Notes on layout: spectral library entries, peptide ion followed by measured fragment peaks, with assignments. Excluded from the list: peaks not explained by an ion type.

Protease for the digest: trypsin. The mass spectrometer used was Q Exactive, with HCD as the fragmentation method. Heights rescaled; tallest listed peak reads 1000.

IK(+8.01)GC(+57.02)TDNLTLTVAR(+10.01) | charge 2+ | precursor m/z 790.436
185.13:303 [y1]; 250.20:259 [b2]; 256.16:75 [y2];
456.28:263 [y4]; 569.37:74 [y5]; 670.41:298 [y6];
733.89:672 [y13 2+]; 897.53:263 [y8]; 1012.57:97 [y9];
1113.60:316 [y10]; 1330.67:1000 [y12]
Probability correct: 99%

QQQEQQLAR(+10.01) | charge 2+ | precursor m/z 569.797
101.07:661 [a1]; 102.06:124 [immonium E]; 185.13:902 [y1];
239.11:200 [b2-H2O]; 240.10:724 [b2-NH3]; 256.16:477 [y2];
368.16:155 [b3-NH3]; 369.25:190 [y3]; 497.31:219 [y4];
560.80:1000 [precursor-H2O 2+]; 561.29:646 [precursor-NH3 2+]; 625.37:441 [y5];
754.40:491 [y6]; 865.43:150 [b7-H2O]; 882.46:576 [y7]
Probability correct: 99%

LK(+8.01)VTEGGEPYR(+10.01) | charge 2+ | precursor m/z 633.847
102.06:197 [immonium E]; 136.08:401 [immonium Y]; 185.13:667 [y1];
250.20:415 [b2]; 331.26:154 [b3-H2O]; 349.27:347 [b3];
445.25:162 [y3]; 577.30:176 [y10 2+]; 688.32:222 [y6];
817.37:192 [y7]; 918.42:722 [y8]; 1017.49:1000 [y9]
Probability correct: 99%